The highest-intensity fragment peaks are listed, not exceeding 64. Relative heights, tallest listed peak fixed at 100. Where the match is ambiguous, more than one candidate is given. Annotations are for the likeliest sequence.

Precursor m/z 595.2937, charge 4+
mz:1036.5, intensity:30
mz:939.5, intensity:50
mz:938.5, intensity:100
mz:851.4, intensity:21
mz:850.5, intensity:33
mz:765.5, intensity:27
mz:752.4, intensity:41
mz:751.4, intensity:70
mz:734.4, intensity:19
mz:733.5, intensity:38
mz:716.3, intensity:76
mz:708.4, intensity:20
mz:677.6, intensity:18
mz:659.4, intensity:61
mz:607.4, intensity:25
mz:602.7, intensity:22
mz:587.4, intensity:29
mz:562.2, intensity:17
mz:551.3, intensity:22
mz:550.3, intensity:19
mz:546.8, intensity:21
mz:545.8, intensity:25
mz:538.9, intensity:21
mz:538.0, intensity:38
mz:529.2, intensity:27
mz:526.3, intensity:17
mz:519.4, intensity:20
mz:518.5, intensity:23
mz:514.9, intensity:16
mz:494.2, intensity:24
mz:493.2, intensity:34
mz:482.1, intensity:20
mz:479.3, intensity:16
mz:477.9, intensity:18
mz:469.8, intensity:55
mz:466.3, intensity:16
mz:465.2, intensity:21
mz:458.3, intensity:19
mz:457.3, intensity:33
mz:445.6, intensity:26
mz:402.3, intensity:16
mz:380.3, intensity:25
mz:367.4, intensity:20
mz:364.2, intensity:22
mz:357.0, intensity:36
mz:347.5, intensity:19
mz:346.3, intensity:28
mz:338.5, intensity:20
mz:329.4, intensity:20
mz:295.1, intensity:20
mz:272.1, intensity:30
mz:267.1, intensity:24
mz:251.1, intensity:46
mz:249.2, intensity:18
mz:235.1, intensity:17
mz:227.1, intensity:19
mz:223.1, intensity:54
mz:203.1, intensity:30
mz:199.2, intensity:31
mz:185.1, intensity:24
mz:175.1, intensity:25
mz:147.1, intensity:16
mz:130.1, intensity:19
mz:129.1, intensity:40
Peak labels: {"147.1": "y1 +K", "457.3": "y4 +PGR", "1036.5": "y9", "587.4": "y10++ +H", "708.4": "y12++ +IE", "251.1": "b2 +HI", "364.2": "b3 +L", "493.2": "b4 +E", "550.3": "b5 +G", "607.4": "b6 +G", "751.4": "b8 +SG", "850.5": "b9 +V", "129.1": "y1-H2O", "526.3": "y5-H3PO4", "938.5": "y9-H3PO4", "469.8": "y9-H3PO4++", "659.4": "y12-H3PO4++", "346.3": "b3-H2O", "223.1": "a2", "752.4": "b8 isotope", "851.4": "b9 isotope"}
Likeliest peptide: HILEGGSGVIIEHPGEES[+79.9663]PGRK, very high, 99%
Modifications: phosphorylation on S18
Calculated mass: 2377.1427 Da
Mass error: +1.2 ppm
Matched intensity: 43%
Cleavages seen: 12 of 21
Source protein: Protein FAM171B (Fam171b, Q14CH0)
Location: 760-781
Organism: Mus musculus

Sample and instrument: The biological source of the sample is Mus musculus. Source instrument: Orbitrap Fusion Lumos. Expect fragment mass errors of up to 0.5 m/z.